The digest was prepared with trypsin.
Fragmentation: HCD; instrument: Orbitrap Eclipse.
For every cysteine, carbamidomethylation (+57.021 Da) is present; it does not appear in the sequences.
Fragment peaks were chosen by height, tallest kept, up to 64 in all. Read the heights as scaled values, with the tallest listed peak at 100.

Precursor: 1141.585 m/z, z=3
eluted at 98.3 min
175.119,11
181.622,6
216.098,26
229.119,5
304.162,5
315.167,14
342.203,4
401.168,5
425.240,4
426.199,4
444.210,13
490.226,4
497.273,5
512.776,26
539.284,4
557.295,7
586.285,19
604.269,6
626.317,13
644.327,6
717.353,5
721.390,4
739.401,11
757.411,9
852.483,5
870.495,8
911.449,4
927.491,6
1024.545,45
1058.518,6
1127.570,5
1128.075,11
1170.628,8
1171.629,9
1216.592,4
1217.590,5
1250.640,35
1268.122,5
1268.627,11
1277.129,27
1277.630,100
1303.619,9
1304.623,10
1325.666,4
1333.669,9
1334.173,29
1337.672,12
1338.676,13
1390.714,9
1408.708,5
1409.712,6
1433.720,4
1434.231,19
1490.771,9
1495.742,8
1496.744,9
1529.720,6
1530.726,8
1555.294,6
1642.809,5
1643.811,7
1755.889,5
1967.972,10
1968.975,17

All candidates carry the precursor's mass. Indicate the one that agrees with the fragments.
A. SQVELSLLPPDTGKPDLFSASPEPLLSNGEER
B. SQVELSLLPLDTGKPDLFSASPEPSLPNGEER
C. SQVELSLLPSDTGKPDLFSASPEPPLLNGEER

Answer: C

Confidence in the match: very high
Peak identities:
175.119 → y1
304.162 → y2
490.226 → y4
604.269 → y5
717.353 → y6
927.491 → y8
1024.545 → y9
512.776 → y9++
1250.640 → y11
1337.672 → y12
1408.708 → y13
1495.742 → y14
1642.809 → y15
1755.889 → y16
1967.972 → y18
1127.570 → y21++
1277.129 → y24++
1333.669 → y25++
1433.720 → y27++
216.098 → b2
315.167 → b3
444.210 → b4
557.295 → b5
644.327 → b6
757.411 → b7
870.495 → b8
1268.122 → y24-H2O++
1268.627 → y24-NH3++
426.199 → b4-H2O
539.284 → b5-H2O
626.317 → b6-H2O
739.401 → b7-H2O
852.483 → b8-H2O
229.119 → VE internal
342.203 → VEL internal
401.168 → PSDT internal
586.285 → PSDTGK internal
1128.075 → y21++ isotope
1338.676 → y12 isotope
1409.712 → y13 isotope
1496.744 → y14 isotope
1643.811 → y15 isotope
1968.975 → y18 isotope